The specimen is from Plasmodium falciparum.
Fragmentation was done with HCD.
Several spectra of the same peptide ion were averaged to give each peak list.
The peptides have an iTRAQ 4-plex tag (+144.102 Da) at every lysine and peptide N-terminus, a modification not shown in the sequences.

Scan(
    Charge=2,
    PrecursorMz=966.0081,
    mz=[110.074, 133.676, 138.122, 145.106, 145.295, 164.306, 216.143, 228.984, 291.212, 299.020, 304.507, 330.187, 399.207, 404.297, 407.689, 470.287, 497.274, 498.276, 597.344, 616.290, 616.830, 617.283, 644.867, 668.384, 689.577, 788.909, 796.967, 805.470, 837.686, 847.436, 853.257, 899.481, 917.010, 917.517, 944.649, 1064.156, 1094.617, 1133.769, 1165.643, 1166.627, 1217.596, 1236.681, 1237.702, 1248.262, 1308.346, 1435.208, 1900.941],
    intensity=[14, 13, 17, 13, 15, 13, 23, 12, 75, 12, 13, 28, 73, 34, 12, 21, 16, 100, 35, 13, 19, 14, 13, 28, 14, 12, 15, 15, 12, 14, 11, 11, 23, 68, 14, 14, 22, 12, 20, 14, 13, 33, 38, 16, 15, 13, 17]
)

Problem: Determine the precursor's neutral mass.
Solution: In daltons, 1930.002, from (m/z − 1.00728) × 2.

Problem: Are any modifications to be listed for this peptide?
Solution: The answer is yes: phosphorylation on S3.

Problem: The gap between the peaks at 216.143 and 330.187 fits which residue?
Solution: A residue mass of 114.043, that of asparagine (N), matches the observed gap of 114.044.

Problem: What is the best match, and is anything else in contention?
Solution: ANS[+79.9663]VVAATSTSSNLIK [99%]

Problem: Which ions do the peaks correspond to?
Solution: cleaved tag 145.106; b1 216.143; y1 291.212; b2 330.187; b3-H3PO4 399.207; y2 404.297; y8²⁺ 497.274; b4-H3PO4 498.276; b5-H3PO4 597.344; y12²⁺ 668.384; y6 805.470; parent-H3PO4²⁺ 917.010; y9 1094.617; y10 1165.643; y10 13C 1166.627; y11 1236.681; y11 13C 1237.702

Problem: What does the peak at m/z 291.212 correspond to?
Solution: That's y1 at m/z 291.212, in other words the last residue (K), charge 1+.

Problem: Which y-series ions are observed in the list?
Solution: y1, y2, y6, y8, y9, y10, y11 and y12.

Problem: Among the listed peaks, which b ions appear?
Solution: b1 and b2.